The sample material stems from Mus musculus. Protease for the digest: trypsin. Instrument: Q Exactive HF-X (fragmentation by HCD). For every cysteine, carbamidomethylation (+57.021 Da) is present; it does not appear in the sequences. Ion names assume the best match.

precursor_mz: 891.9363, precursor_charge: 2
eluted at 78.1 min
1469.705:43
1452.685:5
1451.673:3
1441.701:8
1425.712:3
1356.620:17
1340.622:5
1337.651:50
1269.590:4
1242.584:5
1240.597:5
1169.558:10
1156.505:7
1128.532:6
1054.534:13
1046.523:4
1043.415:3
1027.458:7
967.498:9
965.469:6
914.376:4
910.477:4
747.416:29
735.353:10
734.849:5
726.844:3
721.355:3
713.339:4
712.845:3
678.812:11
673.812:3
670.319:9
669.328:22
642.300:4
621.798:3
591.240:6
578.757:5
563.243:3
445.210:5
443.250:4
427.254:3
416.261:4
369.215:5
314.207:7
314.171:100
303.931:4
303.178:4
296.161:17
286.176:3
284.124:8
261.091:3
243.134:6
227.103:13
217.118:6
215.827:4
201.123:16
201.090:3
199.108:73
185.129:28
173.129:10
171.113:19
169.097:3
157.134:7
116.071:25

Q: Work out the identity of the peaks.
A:
116.07,y1
217.12,y2
314.17,y3
427.25,y4
642.30,y11(2+)
1340.62,y12
201.12,b2
314.21,b3
443.25,b4
965.47,b9
1128.53,b10
1242.58,b11
621.80,b11(2+)
1356.62,b12
678.81,b12(2+)
1469.71,b13
735.35,b13(2+)
199.11,y2-H2O
296.16,y3-H2O
1452.69,b13-NH3
726.84,b13-NH3(2+)
173.13,a2
1441.70,a13
243.13,LE internal

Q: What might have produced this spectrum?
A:
- SLLEGQEAHYNNLPTP (0.99)

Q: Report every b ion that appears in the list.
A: b2, b3, b4, b9, b10, b11, b12 and b13.